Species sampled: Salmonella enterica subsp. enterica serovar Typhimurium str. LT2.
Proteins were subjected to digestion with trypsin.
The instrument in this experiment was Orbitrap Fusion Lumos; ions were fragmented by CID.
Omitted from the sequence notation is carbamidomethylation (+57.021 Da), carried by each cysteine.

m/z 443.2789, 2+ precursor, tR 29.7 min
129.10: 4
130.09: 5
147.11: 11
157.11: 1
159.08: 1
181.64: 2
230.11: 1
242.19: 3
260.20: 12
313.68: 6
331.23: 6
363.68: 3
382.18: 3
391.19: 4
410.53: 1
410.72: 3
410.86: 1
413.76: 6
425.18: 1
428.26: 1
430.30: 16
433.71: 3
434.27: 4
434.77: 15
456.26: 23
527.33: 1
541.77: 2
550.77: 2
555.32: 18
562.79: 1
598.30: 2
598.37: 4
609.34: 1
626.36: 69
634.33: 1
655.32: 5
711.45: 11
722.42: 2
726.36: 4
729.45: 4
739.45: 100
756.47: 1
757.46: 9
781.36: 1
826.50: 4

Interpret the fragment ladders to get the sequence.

The precursor's neutral mass is 884.543 Da, given m/z 443.2789 and charge 2+.

y series, C-terminal residue first, counted from water plus a proton (19.018):
y1 147.11: +128.09 = K
y2 260.20: +113.09 = L/I
y3 331.23: +71.03 = A
y4 430.30: +99.07 = V
y 729.45: +299.15 = a gap that could be L/I + W
The gap from the last y ion to the whole peptide (MH+) is 156.10, which corresponds to R

b ions, from the N-terminus, starting at a proton (1.007):
b 456.26: +455.25 = unidentified residues
b 555.32: +99.06 = V
b 626.36: +71.04 = A
b 739.45: +113.09 = L/I
MH+ minus water minus the last b ion: 128.09 = K

Sequence with mass gaps: R[gap 299.15]VALK. L is written for L/I.

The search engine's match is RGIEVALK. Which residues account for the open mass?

GIE accounts for the 299.15 gap (calc. 299.148).
Whole peptide: calculated 884.544 Da, measured 884.543.

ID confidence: firm
Annotated peaks:
- y1 +K, 147.11
- y2 +L, 260.20
- y3 +A, 331.23
- y4 +V, 430.30
- y7 +GIE, 729.45
- b4, 456.26
- b5 +V, 555.32
- b6 +A, 626.36
- b6++, 313.68
- b7 +L, 739.45
- y1-H2O, 129.10
- y1-NH3, 130.09
- y2-H2O, 242.19
- b6-NH3, 609.34
- b7-NH3, 722.42
- a4, 428.26
- a5, 527.33
- a6, 598.37
- a7, 711.45
- precursor-H2O++, 434.27
- precursor-NH3++, 434.77